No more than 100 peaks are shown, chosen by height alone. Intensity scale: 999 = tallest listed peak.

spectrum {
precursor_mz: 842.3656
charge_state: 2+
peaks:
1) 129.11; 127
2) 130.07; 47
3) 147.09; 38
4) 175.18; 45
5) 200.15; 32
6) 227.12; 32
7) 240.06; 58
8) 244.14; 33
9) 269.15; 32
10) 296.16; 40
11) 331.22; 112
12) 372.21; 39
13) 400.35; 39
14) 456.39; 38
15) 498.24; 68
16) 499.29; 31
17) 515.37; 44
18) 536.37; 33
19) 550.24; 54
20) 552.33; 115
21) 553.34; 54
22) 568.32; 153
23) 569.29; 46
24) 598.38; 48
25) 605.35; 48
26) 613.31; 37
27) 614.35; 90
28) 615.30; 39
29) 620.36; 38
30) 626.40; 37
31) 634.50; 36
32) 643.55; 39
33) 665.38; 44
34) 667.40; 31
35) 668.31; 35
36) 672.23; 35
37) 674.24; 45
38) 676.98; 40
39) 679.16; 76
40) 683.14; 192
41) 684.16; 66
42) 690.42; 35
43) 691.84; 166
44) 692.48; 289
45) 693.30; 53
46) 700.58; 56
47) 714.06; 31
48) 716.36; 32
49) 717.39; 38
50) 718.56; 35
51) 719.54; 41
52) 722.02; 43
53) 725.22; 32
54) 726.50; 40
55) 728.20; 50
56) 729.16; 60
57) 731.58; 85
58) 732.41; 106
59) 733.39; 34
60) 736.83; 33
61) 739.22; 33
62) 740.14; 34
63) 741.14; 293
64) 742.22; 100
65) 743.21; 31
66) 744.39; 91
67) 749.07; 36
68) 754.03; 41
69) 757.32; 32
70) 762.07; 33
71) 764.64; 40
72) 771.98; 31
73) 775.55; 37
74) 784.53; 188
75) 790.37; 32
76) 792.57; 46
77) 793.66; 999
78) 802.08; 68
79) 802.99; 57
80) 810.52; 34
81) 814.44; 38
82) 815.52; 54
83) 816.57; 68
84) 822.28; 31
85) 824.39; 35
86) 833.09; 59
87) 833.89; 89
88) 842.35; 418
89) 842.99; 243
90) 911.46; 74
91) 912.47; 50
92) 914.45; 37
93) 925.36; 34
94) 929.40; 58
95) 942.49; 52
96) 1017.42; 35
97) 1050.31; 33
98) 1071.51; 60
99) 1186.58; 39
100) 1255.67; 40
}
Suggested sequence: RSPSADQSLEDS(ph)PSK (strong, 95%)
Modifications: phosphorylation on S12
Theoretical neutral mass: 1682.7149 Da
Error: +1.1 ppm
Intensity explained: 25%
Protein's organism: Homo sapiens
Order not fixed by the main ion series: R1-S2, P3-A5, Q7-E10, P13-S14
Assigned peaks:
  129.11 a1+ or y1-H2O+
  147.09 y1+
  227.12 b2-NH3+
  244.14 b2+
  331.22 y3+
  498.24 y4+
  499.29 b5+
  515.37 y5-H3PO4+
  613.31 y5+
  614.35 b6+
  615.30 b6+ isotope
  757.32 y7-H3PO4+
  793.66 prec-H3PO4++
  914.45 a9+
  1071.51 b10+
  1186.58 b11+
  1255.67 b12-H3PO4+

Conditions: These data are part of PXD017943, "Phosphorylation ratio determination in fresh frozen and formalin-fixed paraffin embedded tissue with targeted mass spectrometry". Biological source: Homo sapiens. Sample conditions: material: fresh frozen brain tissue; clinical group: normal brain. Acquisition was done on Orbitrap Fusion Lumos. Low-resolution MS/MS; allow 0.5 m/z on fragment masses.